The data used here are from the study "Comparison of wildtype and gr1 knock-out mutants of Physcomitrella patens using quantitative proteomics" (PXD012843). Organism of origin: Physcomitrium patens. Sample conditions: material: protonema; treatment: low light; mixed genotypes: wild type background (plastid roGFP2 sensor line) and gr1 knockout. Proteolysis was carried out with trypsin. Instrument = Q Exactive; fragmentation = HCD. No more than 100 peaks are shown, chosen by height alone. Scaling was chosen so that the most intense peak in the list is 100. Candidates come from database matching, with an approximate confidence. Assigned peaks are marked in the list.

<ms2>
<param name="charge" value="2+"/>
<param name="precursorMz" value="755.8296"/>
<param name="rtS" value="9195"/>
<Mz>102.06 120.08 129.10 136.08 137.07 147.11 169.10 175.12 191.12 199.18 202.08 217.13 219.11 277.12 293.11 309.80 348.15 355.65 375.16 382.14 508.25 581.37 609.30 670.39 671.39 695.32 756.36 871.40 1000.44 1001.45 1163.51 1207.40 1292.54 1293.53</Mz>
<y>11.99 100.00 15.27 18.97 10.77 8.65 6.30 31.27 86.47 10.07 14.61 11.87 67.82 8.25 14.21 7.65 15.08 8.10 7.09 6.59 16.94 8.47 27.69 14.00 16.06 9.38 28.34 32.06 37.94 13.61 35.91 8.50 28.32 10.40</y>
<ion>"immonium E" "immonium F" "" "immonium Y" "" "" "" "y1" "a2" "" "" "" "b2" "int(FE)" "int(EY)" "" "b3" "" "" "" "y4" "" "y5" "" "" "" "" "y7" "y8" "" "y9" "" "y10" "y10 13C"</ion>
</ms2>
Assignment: AFEYEDFTAFDR 99%
Molecular formula: C70H91N15O23 | Calculated monoisotopic mass: 1509.6412 Da | Explained intensity: 73% | Cleavages seen: 7 of 11 | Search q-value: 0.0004 | Protein: phosphoglycerate mutase (2,3-diphosphoglycerate-independent) (LOC112277448, A9TEP2) | Location: 300-311 | Protein's organism: Physcomitrium patens | Neutral mass: 1509.645 Da | Stretches of unproven order: A1-F2, D6-F7, A9-D11